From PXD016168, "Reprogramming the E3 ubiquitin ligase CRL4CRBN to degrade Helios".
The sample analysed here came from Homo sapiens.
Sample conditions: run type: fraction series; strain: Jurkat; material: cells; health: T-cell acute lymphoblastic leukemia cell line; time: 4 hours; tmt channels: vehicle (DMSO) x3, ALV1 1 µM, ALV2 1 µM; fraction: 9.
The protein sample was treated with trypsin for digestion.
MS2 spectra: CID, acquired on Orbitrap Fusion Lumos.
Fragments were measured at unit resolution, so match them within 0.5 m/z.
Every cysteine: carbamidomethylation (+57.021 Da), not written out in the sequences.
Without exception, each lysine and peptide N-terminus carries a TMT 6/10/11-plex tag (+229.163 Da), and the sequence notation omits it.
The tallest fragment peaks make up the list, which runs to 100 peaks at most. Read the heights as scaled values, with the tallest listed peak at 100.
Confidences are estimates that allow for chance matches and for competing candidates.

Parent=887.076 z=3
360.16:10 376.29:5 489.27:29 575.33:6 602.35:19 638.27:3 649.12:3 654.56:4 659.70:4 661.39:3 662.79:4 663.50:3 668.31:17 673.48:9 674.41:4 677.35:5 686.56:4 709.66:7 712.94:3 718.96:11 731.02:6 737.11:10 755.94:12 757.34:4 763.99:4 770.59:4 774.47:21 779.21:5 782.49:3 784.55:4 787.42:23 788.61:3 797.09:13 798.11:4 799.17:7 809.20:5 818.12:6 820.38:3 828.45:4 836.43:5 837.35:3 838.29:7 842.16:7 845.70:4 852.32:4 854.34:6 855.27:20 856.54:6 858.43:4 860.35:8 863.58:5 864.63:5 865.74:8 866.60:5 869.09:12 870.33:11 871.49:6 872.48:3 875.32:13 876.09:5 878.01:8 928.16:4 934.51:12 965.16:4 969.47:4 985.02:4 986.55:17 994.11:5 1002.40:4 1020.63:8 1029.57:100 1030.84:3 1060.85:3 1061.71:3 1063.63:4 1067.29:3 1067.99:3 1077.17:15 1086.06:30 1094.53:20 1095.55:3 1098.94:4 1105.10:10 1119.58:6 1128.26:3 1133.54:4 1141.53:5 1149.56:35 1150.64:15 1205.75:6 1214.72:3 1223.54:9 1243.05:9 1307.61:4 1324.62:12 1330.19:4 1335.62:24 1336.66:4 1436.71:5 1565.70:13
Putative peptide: VQADNNDYWTECFNALEQGR, very high
Elemental formula: C111[13C]4H168N31[15N]O39S
Share of listed intensity explained: 56%
Cleavages seen: 13 of 19
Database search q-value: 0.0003
Observed mass: 2658.206 Da
Fragment ions:
360.16	y3
489.27	y4
602.35	y5
662.79	y11^2+
668.31	b9^2+
673.48	y6
674.41	y6 isotope
718.96	b10^2+
755.94	y12^2+
757.34	b5
774.47	b11-H2O^2+
787.42	y7
788.61	y7 isotope
934.51	y8
969.47	b7-NH3
986.55	b7
1020.63	b15-H2O^2+
1029.57	b15^2+
1077.17	b16-H2O^2+
1086.06	b16^2+
1094.53	y9
1095.55	y9 isotope
1149.56	b8
1223.54	y10
1243.05	b19^2+
1324.62	y11
1335.62	b9
1336.66	b9 isotope
1436.71	b10
1565.70	b11